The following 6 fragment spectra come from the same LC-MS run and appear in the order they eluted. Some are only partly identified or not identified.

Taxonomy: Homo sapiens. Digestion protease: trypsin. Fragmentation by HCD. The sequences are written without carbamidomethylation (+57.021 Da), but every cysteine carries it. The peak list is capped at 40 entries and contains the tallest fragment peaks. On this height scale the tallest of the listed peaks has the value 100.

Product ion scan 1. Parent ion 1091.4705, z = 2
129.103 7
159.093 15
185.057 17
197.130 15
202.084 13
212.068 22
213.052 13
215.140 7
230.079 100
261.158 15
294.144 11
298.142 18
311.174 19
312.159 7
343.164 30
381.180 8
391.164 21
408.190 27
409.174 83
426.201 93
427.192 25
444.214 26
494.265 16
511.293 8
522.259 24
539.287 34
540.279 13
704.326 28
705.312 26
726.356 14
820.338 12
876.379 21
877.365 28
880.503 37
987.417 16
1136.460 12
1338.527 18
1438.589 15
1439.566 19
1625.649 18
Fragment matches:
261.158	y2 +NK
705.312	y6
820.338	y7 +D
877.365	y8 +G
1136.460	y10 +MQ
1338.527	y12 +SD
1439.566	y13 +T
1625.649	y14 +W
230.079	b2 +DN
343.164	b3 +L
444.214	b4 +T
129.103	y1-H2O
987.417	y9-H2O
212.068	b2-H2O
213.052	b2-NH3
426.201	b4-H2O
539.287	b5-H2O
726.356	b6-NH3
202.084	a2
197.130	internal LT-H2O
215.140	internal LT
159.093	immonium W
Likeliest peptide: DNLTLWTSDMQGDGEEQ(+0.98)NK
P(correct): 0.80
Not ruled out: DNLTLWTSDMQ(+0.98)GDGEEQNK (0.10); DNLTLWTSDMQGDGEEQN(+0.98)K (0.05)
Same sequence; the site is what is uncertain.
Precursor neutral mass: 2180.926 Da

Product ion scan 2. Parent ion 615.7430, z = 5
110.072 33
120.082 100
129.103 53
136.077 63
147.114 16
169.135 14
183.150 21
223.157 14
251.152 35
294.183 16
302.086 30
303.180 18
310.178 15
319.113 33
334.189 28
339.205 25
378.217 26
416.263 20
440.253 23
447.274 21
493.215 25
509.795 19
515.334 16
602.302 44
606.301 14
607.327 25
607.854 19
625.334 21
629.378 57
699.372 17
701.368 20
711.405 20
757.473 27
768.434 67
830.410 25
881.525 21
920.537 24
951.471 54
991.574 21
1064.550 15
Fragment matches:
303.180	y3 +GAR
416.263	y4 +I
515.334	y5 +V
629.378	y6 +N
757.473	y7 +K
920.537	y8 +Y
991.574	y9 +A
711.405	y19³⁺
602.302	b6
701.368	b7 +V
830.410	b8 +E
339.205	b4-NH3
136.077	immonium Y
Likeliest peptide: KVAGMDVELTVEERNLLSVAYKNVIGAR
P(correct): 0.90
Modifications: none
Share of listed intensity explained: 33%
Precursor neutral mass: 3073.679 Da

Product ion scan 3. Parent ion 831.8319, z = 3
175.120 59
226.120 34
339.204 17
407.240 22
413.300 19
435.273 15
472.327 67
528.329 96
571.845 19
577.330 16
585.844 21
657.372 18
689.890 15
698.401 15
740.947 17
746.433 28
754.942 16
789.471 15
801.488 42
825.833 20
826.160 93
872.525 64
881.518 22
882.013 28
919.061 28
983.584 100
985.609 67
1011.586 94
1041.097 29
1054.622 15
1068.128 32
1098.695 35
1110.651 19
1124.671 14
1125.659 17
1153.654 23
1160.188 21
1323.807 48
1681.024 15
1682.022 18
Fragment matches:
175.120	y1 +R
472.327	y4 +LLA
801.488	y7 +SIE
872.525	y8 +A
985.609	y9 +L
1098.695	y10 +I
1323.807	y12 +PQ
1681.024	y15 +PLF
919.061	y16²⁺ +R
983.584	y17²⁺ +E
1041.097	y18²⁺ +D
413.300	b3 +KKR
528.329	b4 +D
657.372	b5 +E
407.240	b6²⁺ +R
585.844	b9²⁺ +PLF
698.401	b11²⁺ +PQ
754.942	b12²⁺ +I
1011.586	b17²⁺
1068.128	b18²⁺ +L
1124.671	b19²⁺ +L
1160.188	b20²⁺ +A
1153.654	b9-NH3
577.330	b9-NH3²⁺
689.890	b11-NH3²⁺
746.433	b12-NH3²⁺
881.518	b15-H2O²⁺
882.013	b15-NH3²⁺
825.833	precursor-H2O³⁺
826.160	precursor-NH3³⁺
226.120	internal PQ
339.204	internal PQI
1682.022	y15 M+1
Likeliest peptide: KKRDERPLFPQILASIELLAR
P(correct): 0.99
Modifications: none
Share of listed intensity explained: 91%
Precursor neutral mass: 2492.474 Da

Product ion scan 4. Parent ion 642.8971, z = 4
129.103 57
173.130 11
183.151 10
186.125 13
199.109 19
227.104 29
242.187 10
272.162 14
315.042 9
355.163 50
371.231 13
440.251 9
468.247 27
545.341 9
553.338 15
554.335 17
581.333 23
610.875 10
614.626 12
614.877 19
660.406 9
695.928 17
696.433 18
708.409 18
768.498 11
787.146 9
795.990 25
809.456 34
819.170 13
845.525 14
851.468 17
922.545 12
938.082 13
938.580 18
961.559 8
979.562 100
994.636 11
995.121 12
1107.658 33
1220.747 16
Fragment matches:
545.341	y4
708.409	y5 +Y
809.456	y6 +T
922.545	y7 +L
979.562	y8 +G
1107.658	y9 +K
554.335	y9²⁺
1220.747	y10 +I
610.875	y10²⁺
660.406	y11²⁺ +V
695.928	y12²⁺ +A
795.990	y14²⁺ +SI
845.525	y15²⁺ +V
938.082	y17²⁺ +GK
994.636	y18²⁺ +L
819.170	y22³⁺
614.626	y22⁴⁺
468.247	b4
581.333	b5 +I
129.103	y1-H2O
961.559	y8-H2O
183.151	a2
440.251	a4
553.338	a5
186.125	internal GK
199.109	internal PE-CO
227.104	internal PE
242.187	internal IK
272.162	internal SIA
355.163	internal PEQ
371.231	internal VSIA
614.877	y22⁴⁺ M+1
696.433	y12²⁺ M+1
938.580	y17²⁺ M+1
Likeliest peptide: IPEQILGKVSIAVIKGLTYLREK
P(correct): 0.99
Modifications: none
Share of listed intensity explained: 91%
Precursor neutral mass: 2567.559 Da

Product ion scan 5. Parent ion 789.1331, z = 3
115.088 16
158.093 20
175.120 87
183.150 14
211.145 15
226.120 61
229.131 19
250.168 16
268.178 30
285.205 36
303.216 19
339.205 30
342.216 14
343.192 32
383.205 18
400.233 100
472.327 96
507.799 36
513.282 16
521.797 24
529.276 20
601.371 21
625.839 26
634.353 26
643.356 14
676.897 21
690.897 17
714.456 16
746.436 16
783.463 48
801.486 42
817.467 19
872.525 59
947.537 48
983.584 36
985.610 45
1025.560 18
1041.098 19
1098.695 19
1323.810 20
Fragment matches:
175.120	y1 +R
472.327	y4 +LLA
601.371	y5 +E
714.456	y6 +I
801.486	y7 +S
872.525	y8 +A
985.610	y9 +L
1098.695	y10 +I
1323.810	y12 +PQ
983.584	y17²⁺
1041.098	y18²⁺ +D
746.436	y19³⁺ +R
285.205	b2 +KR
400.233	b3 +D
529.276	b4 +E
343.192	b5²⁺ +R
521.797	b8²⁺ +PLF
634.353	b10²⁺ +PQ
690.897	b11²⁺ +I
947.537	b16²⁺
158.093	y1-NH3
229.131	y2-NH3
342.216	y3-NH3
268.178	b2-NH3
383.205	b3-NH3
1025.560	b8-NH3
513.282	b8-NH3²⁺
625.839	b10-NH3²⁺
817.467	b14-H2O²⁺
783.463	precursor-NH3³⁺
183.150	internal PL-CO
211.145	internal PL
226.120	internal PQ
339.205	internal PQI
Likeliest peptide: KRDERPLFPQILASIELLAR
P(correct): 0.99
Modifications: none
Share of listed intensity explained: 90%
Precursor neutral mass: 2364.377 Da

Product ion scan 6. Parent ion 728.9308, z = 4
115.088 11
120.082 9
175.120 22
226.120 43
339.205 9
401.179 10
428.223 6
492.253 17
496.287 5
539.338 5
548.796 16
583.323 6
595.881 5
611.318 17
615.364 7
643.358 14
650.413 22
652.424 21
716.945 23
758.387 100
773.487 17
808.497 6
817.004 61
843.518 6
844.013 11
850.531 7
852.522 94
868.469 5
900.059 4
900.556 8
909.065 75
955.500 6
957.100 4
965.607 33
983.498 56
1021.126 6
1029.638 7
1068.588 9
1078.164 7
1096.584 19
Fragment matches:
175.120	y1 +R
650.413	y5
850.531	y7 +SL
539.338	y9²⁺ +AR
595.881	y10²⁺ +L
652.424	y11²⁺ +L
716.945	y12²⁺ +E
773.487	y13²⁺ +I
817.004	y14²⁺ +S
852.522	y15²⁺ +A
909.065	y16²⁺ +L
965.607	y17²⁺ +I
1029.638	y18²⁺ +Q
1078.164	y19²⁺ +P
401.179	b3 +DER
611.318	b5 +PL
758.387	b6 +F
428.223	b7²⁺ +P
983.498	b8 +Q
492.253	b8²⁺
1096.584	b9 +I
548.796	b9²⁺
808.497	y14-NH3²⁺
843.518	y15-H2O²⁺
844.013	y15-NH3²⁺
900.059	y16-H2O²⁺
900.556	y16-NH3²⁺
957.100	y17-NH3²⁺
1021.126	y18-NH3²⁺
583.323	a5
955.500	a8
1068.588	a9
226.120	internal PQ
339.205	internal PQI
496.287	internal ERPL
120.082	immonium F
Likeliest peptide: DERPLFPQILASIELLARSLPKIHR
P(correct): 0.99
Modifications: none
Share of listed intensity explained: 95%
Precursor neutral mass: 2911.694 Da